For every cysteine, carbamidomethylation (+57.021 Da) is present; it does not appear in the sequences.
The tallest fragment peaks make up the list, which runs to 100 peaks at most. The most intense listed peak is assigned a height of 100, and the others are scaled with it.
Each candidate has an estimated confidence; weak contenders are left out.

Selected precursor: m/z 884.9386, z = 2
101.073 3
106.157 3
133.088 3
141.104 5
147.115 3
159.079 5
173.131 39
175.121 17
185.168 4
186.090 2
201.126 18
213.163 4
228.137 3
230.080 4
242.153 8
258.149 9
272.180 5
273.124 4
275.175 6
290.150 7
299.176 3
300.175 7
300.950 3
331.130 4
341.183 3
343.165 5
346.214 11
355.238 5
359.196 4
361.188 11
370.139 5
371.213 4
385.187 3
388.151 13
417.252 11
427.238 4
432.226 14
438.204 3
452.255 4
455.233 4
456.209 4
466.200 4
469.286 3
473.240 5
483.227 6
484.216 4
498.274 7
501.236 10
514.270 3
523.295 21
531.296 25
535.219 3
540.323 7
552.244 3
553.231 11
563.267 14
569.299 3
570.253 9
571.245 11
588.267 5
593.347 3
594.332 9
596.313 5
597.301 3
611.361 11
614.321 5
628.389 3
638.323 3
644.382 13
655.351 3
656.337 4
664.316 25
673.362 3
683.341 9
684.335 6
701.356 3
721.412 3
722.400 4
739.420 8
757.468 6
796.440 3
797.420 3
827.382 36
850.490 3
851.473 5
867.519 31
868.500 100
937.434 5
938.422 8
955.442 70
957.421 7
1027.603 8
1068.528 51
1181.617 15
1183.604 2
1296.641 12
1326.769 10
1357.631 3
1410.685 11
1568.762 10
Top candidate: SIGTNDLIQYTMAADR (99%)
PTMs: none | Precursor mass error: +9.3 ppm | Explained intensity: 51% | Peptide ends: one end was not made by the enzyme | Order not shown by the fragments: S1-I2
Identified fragments: 175.12 -> y1; 290.15 -> y2; 361.19 -> y3; 432.23 -> y4; 563.27 -> y5; 664.32 -> y6; 827.38 -> y7; 955.44 -> y8; 1068.53 -> y9; 1181.62 -> y10; 1296.64 -> y11; 1410.69 -> y12; 1568.76 -> y14; 201.13 -> b2; 258.15 -> b3; 359.20 -> b4; 473.24 -> b5; 588.27 -> b6; 701.36 -> b7; 273.12 -> y2-NH3; 937.43 -> y8-H2O; 938.42 -> y8-NH3; 341.18 -> b4-H2O; 455.23 -> b5-H2O; 570.25 -> b6-H2O; 571.25 -> b6-NH3; 683.34 -> b7-H2O; 684.34 -> b7-NH3; 797.42 -> b8-NH3; 173.13 -> a2; 673.36 -> a7; 159.08 -> int(GT); 230.08 -> int(ND); 242.15 -> int(IQ); 331.13 -> int(TND); 343.17 -> int(NDL); 355.24 -> int(LIQ); 388.15 -> int(GTND); 101.07 -> imm(Q)

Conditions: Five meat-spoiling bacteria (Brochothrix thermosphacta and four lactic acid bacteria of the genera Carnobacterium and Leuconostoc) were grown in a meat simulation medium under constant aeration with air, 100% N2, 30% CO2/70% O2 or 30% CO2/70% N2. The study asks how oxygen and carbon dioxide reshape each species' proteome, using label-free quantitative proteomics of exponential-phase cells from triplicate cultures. Sample conditions: material: bacterial cells; medium: meat simulation medium; time: exponential growth phase. The proteins underwent trypsin digestion. MS2 spectra: HCD, acquired on Q Exactive HF-X.